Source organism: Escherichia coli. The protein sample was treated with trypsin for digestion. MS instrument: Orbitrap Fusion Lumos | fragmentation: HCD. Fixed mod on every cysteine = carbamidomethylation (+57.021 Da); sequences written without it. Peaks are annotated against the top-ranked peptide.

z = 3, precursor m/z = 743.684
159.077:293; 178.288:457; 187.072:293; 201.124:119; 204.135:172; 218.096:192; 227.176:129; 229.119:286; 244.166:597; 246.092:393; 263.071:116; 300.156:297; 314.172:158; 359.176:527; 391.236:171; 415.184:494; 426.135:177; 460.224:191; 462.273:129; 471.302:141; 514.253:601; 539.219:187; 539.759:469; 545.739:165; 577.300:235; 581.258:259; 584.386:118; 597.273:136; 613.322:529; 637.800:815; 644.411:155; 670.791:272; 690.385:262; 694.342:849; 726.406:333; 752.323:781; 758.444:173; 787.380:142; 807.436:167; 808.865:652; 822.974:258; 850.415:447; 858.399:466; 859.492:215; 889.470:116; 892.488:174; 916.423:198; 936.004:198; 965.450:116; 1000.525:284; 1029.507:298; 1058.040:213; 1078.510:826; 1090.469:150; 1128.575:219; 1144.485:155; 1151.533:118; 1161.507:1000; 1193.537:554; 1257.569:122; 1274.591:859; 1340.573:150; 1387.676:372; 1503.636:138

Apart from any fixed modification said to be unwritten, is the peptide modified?
Yep: oxidation on M9.

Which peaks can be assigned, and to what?
159.077 a2
187.072 b2
201.124 int(LD-CO)
229.119 int(LD)
244.166 y2
263.071 int(M[Oxidation]D)
300.156 b3
314.172 int(DVV)
391.236 y3
415.184 b4
426.135 int(YM[Oxidation]D)
462.273 y4
514.253 b5
539.219 int(LYM[Oxidation]D)
539.759 y9++
577.300 y5
597.273 y10++
613.322 b6
670.791 y11++
690.385 y6
726.406 b7
752.323 y12++
808.865 y13++
850.415 y7
858.399 y14++
889.470 b8
965.450 y16++
1078.510 y9
1151.533 b10
1193.537 y10
1340.573 y11
1503.636 y12

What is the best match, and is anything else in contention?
{"DALDVVLYM[Oxidation]DPMCLDAFPK": 0.99}